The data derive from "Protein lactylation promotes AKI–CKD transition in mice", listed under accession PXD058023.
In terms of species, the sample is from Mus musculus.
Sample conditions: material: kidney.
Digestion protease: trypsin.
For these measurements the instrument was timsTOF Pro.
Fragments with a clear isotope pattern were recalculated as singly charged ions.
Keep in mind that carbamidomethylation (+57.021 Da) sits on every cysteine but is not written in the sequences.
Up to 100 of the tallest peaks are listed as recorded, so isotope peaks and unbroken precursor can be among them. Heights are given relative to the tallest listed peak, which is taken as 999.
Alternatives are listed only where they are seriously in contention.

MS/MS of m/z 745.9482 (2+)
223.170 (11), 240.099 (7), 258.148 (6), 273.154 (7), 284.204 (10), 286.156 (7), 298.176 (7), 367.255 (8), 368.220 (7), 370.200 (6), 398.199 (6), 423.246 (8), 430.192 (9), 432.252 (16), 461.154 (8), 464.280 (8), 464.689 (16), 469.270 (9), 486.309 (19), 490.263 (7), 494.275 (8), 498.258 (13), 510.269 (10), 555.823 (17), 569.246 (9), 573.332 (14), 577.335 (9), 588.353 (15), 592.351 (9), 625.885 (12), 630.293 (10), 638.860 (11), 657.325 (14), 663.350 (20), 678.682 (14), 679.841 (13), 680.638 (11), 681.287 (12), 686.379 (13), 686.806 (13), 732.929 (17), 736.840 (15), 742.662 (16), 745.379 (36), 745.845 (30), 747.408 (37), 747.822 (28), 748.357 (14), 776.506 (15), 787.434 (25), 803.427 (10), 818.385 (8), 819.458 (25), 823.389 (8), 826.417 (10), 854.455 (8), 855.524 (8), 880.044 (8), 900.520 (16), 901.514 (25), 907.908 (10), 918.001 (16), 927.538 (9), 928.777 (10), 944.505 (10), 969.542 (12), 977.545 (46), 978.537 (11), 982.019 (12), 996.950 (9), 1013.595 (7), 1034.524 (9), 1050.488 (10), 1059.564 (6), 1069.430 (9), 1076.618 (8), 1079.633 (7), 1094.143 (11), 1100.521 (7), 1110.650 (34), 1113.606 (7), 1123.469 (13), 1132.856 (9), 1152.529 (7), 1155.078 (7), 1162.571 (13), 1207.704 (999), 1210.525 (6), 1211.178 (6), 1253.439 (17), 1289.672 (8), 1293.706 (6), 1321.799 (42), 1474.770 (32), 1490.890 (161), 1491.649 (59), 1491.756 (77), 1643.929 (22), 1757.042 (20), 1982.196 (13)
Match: unidentified
Observed mass: 1489.882 Da